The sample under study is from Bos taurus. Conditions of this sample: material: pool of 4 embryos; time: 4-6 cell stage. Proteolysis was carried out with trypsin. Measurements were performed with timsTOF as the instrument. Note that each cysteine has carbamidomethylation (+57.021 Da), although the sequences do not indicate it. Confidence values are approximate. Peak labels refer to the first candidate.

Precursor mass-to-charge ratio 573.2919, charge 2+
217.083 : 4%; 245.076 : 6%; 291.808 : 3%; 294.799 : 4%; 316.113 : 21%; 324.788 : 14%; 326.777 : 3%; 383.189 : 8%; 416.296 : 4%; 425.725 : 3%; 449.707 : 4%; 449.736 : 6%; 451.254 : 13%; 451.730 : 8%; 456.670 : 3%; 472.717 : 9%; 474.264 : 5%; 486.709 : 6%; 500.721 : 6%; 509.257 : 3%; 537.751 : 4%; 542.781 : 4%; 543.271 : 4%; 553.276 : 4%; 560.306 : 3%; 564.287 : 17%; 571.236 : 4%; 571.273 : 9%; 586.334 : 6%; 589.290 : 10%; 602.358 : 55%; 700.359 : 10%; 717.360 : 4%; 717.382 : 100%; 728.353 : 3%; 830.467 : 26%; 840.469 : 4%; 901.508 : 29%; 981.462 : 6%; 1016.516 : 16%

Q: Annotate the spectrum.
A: 217.083 a2, 245.076 b2, 316.113 b3, 416.296 y3, 451.254 y8^2+, 564.287 precursor-H2O^2+, 602.358 y5, 700.359 y6-NH3, 717.382 y6, 830.467 y7, 901.508 y8, 981.462 b9-H2O

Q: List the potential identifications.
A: EDAIDGERLK, near certain